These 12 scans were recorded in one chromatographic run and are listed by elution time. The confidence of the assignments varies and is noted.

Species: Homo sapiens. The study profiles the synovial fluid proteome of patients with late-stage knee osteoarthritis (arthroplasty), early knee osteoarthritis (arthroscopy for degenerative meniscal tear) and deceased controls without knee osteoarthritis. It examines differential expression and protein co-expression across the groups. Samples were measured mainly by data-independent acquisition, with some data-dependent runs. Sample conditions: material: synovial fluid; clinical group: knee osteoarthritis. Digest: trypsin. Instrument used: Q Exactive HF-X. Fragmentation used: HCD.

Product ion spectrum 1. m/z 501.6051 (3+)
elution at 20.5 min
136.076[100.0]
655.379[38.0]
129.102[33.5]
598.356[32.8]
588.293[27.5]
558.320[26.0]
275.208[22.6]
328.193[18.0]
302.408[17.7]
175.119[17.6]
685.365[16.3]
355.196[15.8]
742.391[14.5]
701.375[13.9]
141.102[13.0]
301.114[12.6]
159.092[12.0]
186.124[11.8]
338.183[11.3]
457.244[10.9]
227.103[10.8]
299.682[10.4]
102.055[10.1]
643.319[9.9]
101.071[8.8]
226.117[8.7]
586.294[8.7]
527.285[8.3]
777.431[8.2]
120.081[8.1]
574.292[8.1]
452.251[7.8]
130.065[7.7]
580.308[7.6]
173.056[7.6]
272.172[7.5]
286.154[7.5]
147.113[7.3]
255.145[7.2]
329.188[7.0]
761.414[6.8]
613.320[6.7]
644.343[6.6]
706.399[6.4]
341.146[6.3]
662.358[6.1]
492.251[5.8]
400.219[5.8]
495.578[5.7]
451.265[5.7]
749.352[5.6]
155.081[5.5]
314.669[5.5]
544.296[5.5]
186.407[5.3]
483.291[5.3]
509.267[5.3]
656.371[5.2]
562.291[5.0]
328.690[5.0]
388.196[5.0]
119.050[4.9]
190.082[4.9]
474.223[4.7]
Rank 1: GDK(cam)VWVYPPEKK (confidence 45%); or GDKVWVYPPE(cam)KK (confidence 20%)
Too few site-determining ions to place the modification firmly.
Peak assignments for the leading candidate: 102.055 -> Imm-E; 129.102 -> y1-18; 136.076 -> Imm-Y; 147.113 -> y1; 159.092 -> Imm-W; 173.056 -> b2; 275.208 -> y2; 299.682 -> y5(2+); 341.146 -> b3-17; 355.196 -> PEK internal; 400.219 -> DK(cam)V internal; 452.251 -> PPEK internal; 457.244 -> b4; 483.291 -> y4-18; 586.294 -> DK(cam)VW internal; 598.356 -> y5; 643.319 -> b5; 742.391 -> b6; 761.414 -> y6

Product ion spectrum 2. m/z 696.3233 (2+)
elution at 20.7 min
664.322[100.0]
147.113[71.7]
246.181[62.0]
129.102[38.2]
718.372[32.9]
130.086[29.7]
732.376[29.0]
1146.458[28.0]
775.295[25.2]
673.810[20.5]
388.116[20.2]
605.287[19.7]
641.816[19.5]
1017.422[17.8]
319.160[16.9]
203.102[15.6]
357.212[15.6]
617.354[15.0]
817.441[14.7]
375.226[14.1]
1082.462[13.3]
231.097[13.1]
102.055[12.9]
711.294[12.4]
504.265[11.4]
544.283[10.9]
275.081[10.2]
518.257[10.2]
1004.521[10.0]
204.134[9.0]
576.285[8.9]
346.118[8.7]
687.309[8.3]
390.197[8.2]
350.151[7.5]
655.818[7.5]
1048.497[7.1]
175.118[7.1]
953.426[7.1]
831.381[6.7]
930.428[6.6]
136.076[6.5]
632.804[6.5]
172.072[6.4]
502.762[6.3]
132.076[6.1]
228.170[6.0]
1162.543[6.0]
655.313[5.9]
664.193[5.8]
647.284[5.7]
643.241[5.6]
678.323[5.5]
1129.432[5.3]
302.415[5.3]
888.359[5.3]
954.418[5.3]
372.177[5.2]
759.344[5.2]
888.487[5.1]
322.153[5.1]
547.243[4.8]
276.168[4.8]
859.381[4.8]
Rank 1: unidentified

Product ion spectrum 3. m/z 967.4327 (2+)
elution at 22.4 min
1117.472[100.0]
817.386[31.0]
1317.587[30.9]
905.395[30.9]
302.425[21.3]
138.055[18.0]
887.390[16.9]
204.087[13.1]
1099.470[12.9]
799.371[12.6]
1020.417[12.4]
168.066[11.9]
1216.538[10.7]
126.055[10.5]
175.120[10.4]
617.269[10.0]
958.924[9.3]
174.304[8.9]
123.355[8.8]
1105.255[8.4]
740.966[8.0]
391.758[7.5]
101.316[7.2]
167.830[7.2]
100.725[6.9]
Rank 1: KDNC(cam)VTVPN(deam)SGQEDVDR (confidence 90%)
Mods: carbamidomethylation on C4 and deamidation on N9 | Formula: C76H124N24O33S | Error: +1.3 ppm | Explained intensity: 68% | Source protein: Cartilage oligomeric matrix protein (COMP, P49747)
Peak assignments: 175.120 -> y1; 617.269 -> b5; 799.371 -> b7-18; 817.386 -> b7; 887.390 -> y8-18; 905.395 -> y8; 958.924 -> prec-17(2+); 1020.417 -> y9; 1099.470 -> b10-17; 1117.472 -> y10; 1216.538 -> y11; 1317.587 -> y12

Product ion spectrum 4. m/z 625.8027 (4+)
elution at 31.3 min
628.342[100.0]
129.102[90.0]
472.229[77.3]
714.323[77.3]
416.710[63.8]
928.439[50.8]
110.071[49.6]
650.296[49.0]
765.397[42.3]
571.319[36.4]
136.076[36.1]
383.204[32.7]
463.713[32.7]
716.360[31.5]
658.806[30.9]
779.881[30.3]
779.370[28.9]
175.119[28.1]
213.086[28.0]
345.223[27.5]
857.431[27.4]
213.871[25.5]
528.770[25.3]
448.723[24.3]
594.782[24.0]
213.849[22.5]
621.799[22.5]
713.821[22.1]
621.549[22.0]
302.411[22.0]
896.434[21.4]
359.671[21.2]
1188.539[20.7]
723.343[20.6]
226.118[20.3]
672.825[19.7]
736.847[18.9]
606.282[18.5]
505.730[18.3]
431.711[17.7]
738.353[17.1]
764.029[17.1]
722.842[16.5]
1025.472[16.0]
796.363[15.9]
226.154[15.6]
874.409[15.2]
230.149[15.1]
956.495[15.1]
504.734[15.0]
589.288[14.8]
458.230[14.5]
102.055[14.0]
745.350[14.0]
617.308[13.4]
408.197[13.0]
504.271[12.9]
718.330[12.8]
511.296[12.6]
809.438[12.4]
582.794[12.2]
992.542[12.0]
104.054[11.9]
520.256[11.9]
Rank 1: KPK(cam)M(ox)C(cam)PQLQQYEMHGPEGLR (confidence 70%)
Peak assignments: 102.055 -> Imm-E; 104.054 -> Imm-M; 110.071 -> Imm-H; 136.076 -> Imm-Y; 175.119 -> y1; 226.118 -> PQ internal; 226.154 -> b2; 345.223 -> y3; 359.671 -> b5(2+); 383.204 -> y7(2+); 408.197 -> b6(2+); 448.723 -> y8(2+); 463.713 -> b7-17(2+); 472.229 -> b7(2+); 504.734 -> y9-17(2+); 520.256 -> b8-17(2+); 528.770 -> b8(2+); 571.319 -> y5; 594.782 -> y10(2+); 621.549 -> prec-17(4+); 621.799 -> prec-17(4+) 13C; 628.342 -> y6; 650.296 -> y11-17(2+); 658.806 -> y11(2+); 713.821 -> y12-18(2+); 714.323 -> y12-17(2+); 718.330 -> b5; 722.842 -> y12(2+); 723.343 -> y12(2+) 13C; 738.353 -> b11(2+); 765.397 -> y7; 779.370 -> y13(2+); 896.434 -> y8; 1025.472 -> y9; 1188.539 -> y10

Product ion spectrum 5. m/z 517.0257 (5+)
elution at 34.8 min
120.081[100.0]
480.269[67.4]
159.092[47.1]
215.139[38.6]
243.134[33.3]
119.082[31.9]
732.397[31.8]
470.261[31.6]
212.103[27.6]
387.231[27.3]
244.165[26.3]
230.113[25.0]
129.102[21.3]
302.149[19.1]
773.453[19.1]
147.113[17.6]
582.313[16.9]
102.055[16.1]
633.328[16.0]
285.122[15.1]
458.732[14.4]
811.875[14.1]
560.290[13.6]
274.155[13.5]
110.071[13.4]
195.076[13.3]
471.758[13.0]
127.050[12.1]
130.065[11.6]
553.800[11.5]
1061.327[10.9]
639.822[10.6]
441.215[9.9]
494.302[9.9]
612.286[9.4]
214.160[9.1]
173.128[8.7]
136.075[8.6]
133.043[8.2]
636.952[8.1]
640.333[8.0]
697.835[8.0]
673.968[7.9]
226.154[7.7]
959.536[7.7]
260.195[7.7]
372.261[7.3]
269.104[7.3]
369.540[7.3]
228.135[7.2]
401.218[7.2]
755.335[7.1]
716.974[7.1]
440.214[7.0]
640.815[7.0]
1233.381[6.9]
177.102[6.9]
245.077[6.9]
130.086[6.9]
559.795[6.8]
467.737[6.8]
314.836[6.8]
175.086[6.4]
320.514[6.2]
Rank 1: IEGDEEMHC(cam)SDDGFWSK(cam)EKPK (confidence 60%); or IEGDEEMHC(cam)SDDGFWSKE(cam)KPK (confidence 5%); or IEGDEEMHC(cam)SDDGFWSKEK(cam)PK (confidence 5%)
Too few site-determining ions to place the modification firmly.
Peak assignments for the leading candidate: 102.055 -> Imm-E; 110.071 -> Imm-H; 120.081 -> Imm-F; 129.102 -> y1-18; 130.086 -> y1-17; 133.043 -> Imm-C(cam); 147.113 -> y1; 159.092 -> Imm-W; 215.139 -> a2; 226.154 -> y2-18; 243.134 -> b2; 244.165 -> y2; 245.077 -> DE internal; 269.104 -> MH internal; 320.514 -> y7(3+); 369.540 -> y8(3+); 372.261 -> y3; 387.231 -> y6(2+); 471.758 -> y7-17(2+); 480.269 -> y7(2+); 553.800 -> y8(2+); 582.313 -> y9(2+); 636.952 -> y15(3+); 639.822 -> y10(2+); 773.453 -> y6; 811.875 -> y13-18(2+); 959.536 -> y7

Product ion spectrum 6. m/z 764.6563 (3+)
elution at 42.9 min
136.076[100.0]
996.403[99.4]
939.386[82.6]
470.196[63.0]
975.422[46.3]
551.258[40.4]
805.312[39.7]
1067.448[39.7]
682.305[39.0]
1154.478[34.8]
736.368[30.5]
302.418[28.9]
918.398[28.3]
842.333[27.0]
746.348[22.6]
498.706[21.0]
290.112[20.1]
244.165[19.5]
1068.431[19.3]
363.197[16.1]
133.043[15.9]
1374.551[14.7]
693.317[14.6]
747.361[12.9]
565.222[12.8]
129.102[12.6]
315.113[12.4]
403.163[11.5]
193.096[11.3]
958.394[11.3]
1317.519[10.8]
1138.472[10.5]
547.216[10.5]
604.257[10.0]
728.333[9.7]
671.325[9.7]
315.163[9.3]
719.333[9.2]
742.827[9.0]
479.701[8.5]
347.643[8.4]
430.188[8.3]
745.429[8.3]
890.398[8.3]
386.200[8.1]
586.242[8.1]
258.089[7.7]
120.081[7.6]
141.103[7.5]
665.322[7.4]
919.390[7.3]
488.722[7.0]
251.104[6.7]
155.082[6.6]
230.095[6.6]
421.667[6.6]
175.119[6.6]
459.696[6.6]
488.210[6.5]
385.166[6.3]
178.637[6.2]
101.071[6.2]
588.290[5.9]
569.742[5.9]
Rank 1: KE(cam)DSC(cam)QLGYSAGPC(cam)MGMTSR (confidence 35%); or K(cam)EDSC(cam)QLGYSAGPC(cam)MGMTSR (confidence 20%); or (cam)-KEDSC(cam)QLGYSAGPC(cam)MGMTSR (confidence 10%); or KED(cam)SC(cam)QLGYSAGPC(cam)MGMTSR (confidence 5%)
Too few site-determining ions to place the modification firmly.
Peak assignments for the leading candidate: 101.071 -> Imm-Q; 133.043 -> Imm-C(cam); 136.076 -> Imm-Y; 155.082 -> GP internal; 175.119 -> y1; 230.095 -> PC(cam)-28 internal; 251.104 -> YS internal; 258.089 -> PC(cam) internal; 315.113 -> GPC(cam) internal; 315.163 -> b2; 363.197 -> y3; 403.163 -> b6(2+); 421.667 -> y7(2+); 430.188 -> b3; 459.696 -> b7(2+); 470.196 -> y8(2+); 479.701 -> b8-17(2+); 488.210 -> b8(2+); 498.706 -> y9(2+); 551.258 -> y5; 569.742 -> b9(2+); 604.257 -> b10-18(2+); 682.305 -> y6; 805.312 -> b6; 842.333 -> y7; 890.398 -> a7; 918.398 -> b7; 939.386 -> y8; 958.394 -> b8-17; 975.422 -> b8; 996.403 -> y9; 1067.448 -> y10; 1138.472 -> b9; 1154.478 -> y11; 1317.519 -> y12; 1374.551 -> y13

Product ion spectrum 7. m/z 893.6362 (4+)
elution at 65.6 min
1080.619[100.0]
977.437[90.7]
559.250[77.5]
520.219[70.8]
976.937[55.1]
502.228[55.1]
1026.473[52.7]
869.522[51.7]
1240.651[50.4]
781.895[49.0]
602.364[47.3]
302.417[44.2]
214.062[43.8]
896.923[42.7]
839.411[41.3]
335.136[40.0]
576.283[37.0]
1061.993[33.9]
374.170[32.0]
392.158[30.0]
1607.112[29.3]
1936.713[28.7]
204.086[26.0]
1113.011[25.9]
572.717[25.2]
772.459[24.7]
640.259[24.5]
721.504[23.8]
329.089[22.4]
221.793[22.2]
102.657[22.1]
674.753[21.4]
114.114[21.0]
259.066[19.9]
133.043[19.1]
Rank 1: QC(cam)RPN(deam)GM(ox)WDGETAVC(cam)DN(deam)GAGHC(cam)PNPGISLGAVR (confidence 80%); or QC(cam)R(cit)PNGM(ox)WDGETAVC(cam)DN(deam)GAGHC(cam)PNPGISLGAVR (confidence 5%)
Too few site-determining ions to place the modification firmly.
Source protein: Complement C2 (C2, P06681)
Peak assignments for the leading candidate: 133.043 -> Imm-C(cam); 572.717 -> b9-18(2+); 602.364 -> y6; 640.259 -> b5-17; 674.753 -> b11(2+); 772.459 -> y8; 781.895 -> y16(2+); 839.411 -> y17(2+); 869.522 -> y9; 896.923 -> y18(2+); 976.937 -> y19(2+); 977.437 -> y19(2+) 13C; 1026.473 -> y20(2+); 1061.993 -> y21(2+); 1080.619 -> y11; 1240.651 -> y12

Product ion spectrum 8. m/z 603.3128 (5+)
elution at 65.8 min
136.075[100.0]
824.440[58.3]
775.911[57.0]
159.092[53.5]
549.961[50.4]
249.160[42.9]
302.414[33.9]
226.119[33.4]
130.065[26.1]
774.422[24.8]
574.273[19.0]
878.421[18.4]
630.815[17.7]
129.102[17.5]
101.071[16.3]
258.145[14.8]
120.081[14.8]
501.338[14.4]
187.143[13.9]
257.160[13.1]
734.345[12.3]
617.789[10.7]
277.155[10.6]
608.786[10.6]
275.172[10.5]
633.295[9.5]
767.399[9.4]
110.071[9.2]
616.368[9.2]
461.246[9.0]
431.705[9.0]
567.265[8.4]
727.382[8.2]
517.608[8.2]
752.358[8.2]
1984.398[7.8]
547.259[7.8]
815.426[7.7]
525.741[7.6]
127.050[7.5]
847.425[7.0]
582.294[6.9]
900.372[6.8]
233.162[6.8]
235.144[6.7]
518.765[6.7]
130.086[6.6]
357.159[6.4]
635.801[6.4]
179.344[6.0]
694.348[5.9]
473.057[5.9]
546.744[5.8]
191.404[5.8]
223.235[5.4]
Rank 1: YLDKTEQWSTLPPETK(cam)DHAVDLIQK (confidence 20%); or YLDKTEQWSTLPPETKDH(cam)AVDLIQK (confidence 15%)
Too few site-determining ions to place the modification firmly.
Peak assignments for the leading candidate: 101.071 -> Imm-Q; 110.071 -> Imm-H; 129.102 -> y1-18; 130.086 -> y1-17; 136.075 -> Imm-Y; 159.092 -> Imm-W; 249.160 -> a2; 257.160 -> y2-18; 258.145 -> y2-17; 275.172 -> y2; 277.155 -> b2; 501.338 -> y4; 517.608 -> y13(3+); 549.961 -> y14(3+); 567.265 -> b9-18(2+); 616.368 -> y5; 617.789 -> b10-18(2+); 727.382 -> y12(2+); 767.399 -> y13-17(2+); 775.911 -> y13(2+); 815.426 -> y14-18(2+); 824.440 -> y14(2+); 878.421 -> b7

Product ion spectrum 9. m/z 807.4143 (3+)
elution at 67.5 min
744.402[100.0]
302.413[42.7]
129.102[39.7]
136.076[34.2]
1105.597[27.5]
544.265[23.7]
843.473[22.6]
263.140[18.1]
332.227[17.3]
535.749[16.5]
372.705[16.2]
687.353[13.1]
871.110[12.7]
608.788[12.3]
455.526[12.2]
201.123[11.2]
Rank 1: KLGQSLDC(cam)NAEVYVVPWEK(cam)K (confidence 35%)
Peak assignments: 129.102 -> y1-18; 136.076 -> Imm-Y; 201.123 -> SL internal; 263.140 -> VY internal; 332.227 -> y2; 372.705 -> y5(2+); 535.749 -> b10-17(2+); 544.265 -> b10(2+); 608.788 -> b11(2+); 744.402 -> y5; 843.473 -> y6; 1105.597 -> y8

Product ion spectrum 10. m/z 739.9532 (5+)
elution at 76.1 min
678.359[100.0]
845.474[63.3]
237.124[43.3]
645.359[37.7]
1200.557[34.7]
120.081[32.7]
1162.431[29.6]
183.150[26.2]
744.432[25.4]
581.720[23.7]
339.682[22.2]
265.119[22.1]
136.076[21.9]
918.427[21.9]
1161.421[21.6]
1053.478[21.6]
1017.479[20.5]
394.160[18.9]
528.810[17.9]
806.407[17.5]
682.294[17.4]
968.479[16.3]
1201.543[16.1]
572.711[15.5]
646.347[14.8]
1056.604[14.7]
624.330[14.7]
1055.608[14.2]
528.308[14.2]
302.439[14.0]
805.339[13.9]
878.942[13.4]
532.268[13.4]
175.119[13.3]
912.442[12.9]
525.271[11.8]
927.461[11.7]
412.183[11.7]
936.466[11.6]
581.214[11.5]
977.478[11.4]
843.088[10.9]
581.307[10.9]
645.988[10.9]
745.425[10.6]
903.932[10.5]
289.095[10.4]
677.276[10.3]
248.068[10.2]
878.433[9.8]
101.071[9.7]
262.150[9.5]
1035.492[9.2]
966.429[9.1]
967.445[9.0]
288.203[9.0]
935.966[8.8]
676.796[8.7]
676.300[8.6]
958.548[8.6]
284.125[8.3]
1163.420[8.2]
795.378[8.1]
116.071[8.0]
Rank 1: KLC(cam)M(ox)AALK(cam)HQPQEFPTYVEPTNDEIC(cam)EAFR (confidence 15%); or K(cam)LC(cam)M(ox)AALKHQPQEFPTYVEPTNDEIC(cam)EAFR (confidence 10%); or KLC(cam)M(ox)AALKH(cam)QPQEFPTYVEPTNDEIC(cam)EAFR (confidence 10%)
Too few site-determining ions to place the modification firmly.
Peak assignments for the leading candidate: 101.071 -> Imm-Q; 120.081 -> Imm-F; 136.076 -> Imm-Y; 175.119 -> y1; 676.300 -> y11(2+); 676.796 -> y11(2+) 13C; 682.294 -> y5; 795.378 -> y6; 878.433 -> b14(2+); 878.942 -> b14(2+) 13C; 968.479 -> b16-18(2+); 977.478 -> b16(2+)

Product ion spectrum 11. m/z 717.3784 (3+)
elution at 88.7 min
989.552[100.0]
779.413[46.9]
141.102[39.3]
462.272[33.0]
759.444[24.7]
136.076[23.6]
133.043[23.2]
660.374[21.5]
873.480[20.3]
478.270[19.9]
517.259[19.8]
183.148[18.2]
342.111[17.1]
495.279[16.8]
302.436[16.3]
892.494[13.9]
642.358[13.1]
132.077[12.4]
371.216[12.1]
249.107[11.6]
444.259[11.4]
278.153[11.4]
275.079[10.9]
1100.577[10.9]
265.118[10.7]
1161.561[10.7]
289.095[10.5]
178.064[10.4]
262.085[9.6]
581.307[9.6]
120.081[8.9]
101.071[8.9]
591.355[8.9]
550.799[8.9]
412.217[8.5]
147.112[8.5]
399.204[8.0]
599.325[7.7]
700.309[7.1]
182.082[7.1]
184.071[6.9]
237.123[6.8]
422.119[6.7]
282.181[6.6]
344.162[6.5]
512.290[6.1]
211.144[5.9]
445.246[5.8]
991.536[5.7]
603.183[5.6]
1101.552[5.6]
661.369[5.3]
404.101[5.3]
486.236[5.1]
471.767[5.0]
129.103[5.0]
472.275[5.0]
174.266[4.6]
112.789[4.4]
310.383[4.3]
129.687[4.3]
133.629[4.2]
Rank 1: K(cam)IYPTVNC(cam)QPLGMISLMK (confidence 45%); or (cam)-KIYPTVNC(cam)QPLGMISLMK (confidence 30%)
Too few site-determining ions to place the modification firmly.
Peak assignments for the leading candidate: 101.071 -> Imm-Q; 129.103 -> y1-18; 133.043 -> Imm-C(cam); 136.076 -> Imm-Y; 141.102 -> b2-18(2+); 147.112 -> y1; 183.148 -> PL-28 internal; 211.144 -> PL internal; 275.079 -> NC(cam) internal; 278.153 -> y2; 282.181 -> b2-17; 289.095 -> C(cam)Q internal; 371.216 -> b6-18(2+); 399.204 -> PLGM internal; 412.217 -> PTVN internal; 444.259 -> b3-18; 445.246 -> b3-17; 462.272 -> b3; 478.270 -> y4; 495.279 -> y9(2+); 512.290 -> PLGMI internal; 517.259 -> b8(2+); 550.799 -> y10-17(2+); 591.355 -> y5; 599.325 -> PLGMIS internal; 642.358 -> b5-18; 660.374 -> b5; 700.309 -> PTVNC(cam)Q internal; 759.444 -> b6; 779.413 -> y7; 873.480 -> b7; 892.494 -> y8; 989.552 -> y9; 1100.577 -> y10-17; 1161.561 -> b9

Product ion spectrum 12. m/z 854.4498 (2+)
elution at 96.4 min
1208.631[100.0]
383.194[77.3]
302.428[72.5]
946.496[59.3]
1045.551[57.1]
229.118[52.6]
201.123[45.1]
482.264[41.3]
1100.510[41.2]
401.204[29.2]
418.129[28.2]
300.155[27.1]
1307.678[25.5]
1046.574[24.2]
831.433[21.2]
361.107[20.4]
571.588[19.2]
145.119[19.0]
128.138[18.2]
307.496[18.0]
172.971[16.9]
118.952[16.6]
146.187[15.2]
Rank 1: DLATVYVDVLK(cam)DSGR (confidence 35%)
Peak assignments: 201.123 -> a2; 229.118 -> b2; 300.155 -> b3; 383.194 -> b4-18; 401.204 -> b4; 482.264 -> b5-18; 946.496 -> y8; 1045.551 -> y9; 1208.631 -> y10; 1307.678 -> y11